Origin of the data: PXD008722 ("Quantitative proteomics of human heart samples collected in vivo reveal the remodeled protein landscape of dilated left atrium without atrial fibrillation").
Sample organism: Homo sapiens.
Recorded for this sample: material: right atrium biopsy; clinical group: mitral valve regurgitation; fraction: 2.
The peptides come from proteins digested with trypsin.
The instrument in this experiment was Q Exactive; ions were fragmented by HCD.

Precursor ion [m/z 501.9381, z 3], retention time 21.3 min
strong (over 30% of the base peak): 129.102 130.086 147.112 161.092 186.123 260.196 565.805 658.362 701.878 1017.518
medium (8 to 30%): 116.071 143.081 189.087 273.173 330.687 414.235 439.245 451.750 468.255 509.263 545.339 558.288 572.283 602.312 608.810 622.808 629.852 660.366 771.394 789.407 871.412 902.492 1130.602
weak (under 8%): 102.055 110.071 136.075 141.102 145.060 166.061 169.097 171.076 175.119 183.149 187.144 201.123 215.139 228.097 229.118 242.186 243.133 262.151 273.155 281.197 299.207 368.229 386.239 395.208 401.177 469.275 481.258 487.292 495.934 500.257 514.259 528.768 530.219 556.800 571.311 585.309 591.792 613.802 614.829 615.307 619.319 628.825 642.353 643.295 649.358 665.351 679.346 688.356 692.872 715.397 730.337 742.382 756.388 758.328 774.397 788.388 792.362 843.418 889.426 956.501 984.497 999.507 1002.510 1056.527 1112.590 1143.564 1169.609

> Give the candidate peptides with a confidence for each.
#1 TSGKLDIEDREIK [99%]

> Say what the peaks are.
147.112 → y1
260.196 → y2
545.339 → y4
273.173 → y4++
660.366 → y5
330.687 → y5++
789.407 → y6
395.208 → y6++
902.492 → y7
451.750 → y7++
1017.518 → y8
509.263 → y8++
1130.602 → y9
565.805 → y9++
629.852 → y10++
658.362 → y11++
439.245 → y11+++
701.878 → y12++
468.255 → y12+++
189.087 → b2
602.312 → b6
715.397 → b7
558.288 → b10++
622.808 → b11++
679.346 → b12++
129.102 → y1-H2O
130.086 → y1-NH3
242.186 → y2-H2O
642.353 → y5-H2O
771.394 → y6-H2O
999.507 → y8-H2O
500.257 → y8-H2O++
1112.590 → y9-H2O
556.800 → y9-H2O++
649.358 → y11-H2O++
692.872 → y12-H2O++
171.076 → b2-H2O
228.097 → b3-H2O
469.275 → b5-H2O
613.802 → b11-H2O++
161.092 → a2
495.934 → precursor-H2O+++
145.060 → internal-SG
186.123 → internal-GK
201.123 → internal-LD-CO
215.139 → internal-IE-CO
229.118 → internal-LD
243.133 → internal-IE
273.155 → internal-SGK
299.207 → internal-GKL
386.239 → internal-SGKL
401.177 → internal-EDR
414.235 → internal-GKLD
514.259 → internal-IEDR
530.219 → internal-EDRE
102.055 → imm(E)